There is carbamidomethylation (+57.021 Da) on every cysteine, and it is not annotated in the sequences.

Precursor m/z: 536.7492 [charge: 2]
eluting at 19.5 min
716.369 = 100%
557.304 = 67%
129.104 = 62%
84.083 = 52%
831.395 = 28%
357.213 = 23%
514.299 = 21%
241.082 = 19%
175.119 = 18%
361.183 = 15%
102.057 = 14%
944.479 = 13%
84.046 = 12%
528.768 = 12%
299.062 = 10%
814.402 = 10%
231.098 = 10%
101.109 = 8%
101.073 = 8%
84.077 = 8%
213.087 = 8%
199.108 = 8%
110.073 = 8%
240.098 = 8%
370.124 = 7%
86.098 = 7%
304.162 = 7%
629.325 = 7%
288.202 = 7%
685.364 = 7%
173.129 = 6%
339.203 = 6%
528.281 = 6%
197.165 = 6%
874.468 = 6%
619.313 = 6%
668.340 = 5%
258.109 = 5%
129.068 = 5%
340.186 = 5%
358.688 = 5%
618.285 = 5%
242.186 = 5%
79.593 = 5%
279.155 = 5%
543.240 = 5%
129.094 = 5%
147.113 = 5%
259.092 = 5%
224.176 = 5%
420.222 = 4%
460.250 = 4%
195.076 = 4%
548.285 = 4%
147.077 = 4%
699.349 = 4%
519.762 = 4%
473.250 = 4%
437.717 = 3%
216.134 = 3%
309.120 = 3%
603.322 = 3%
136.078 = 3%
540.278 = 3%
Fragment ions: y5 at 557.304, b2-18 at 241.082, y1 at 175.119, y3 at 361.183, y7 at 814.402, a2 at 231.098, b3-18 at 370.124, y2 at 304.162, y6 at 685.364, y6-17 at 668.340, y5(2+) at 279.155, b2 at 259.092, y4 at 460.250, y5-17 at 540.278
Assignment: EEEQPVGER
Reliability: secure, 99%
Other candidates: n/a
Modifications: none | Mass error: +0.5 ppm | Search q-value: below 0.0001 | Protein's organism: Mus musculus | Neutral mass: 1071.484 Da | Order taken from the database: none
Another precursor seems to contribute: KLDPAQSASR, 2+, precursor 536.79. Ions: b2 at 242.186, b3 at 357.213, y4 at 420.222, y6 at 619.313, y7 at 716.369, y8 at 831.395, y9 at 944.479

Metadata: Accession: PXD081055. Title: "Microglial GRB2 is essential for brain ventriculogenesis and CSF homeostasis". Source organism: Mus musculus. Recorded for this sample: material: whole brain; genotype: wild type (Grb2 fl/fl control). The peptides come from proteins digested with trypsin. MS/MS on Q Exactive Plus, fragmentation by HCD.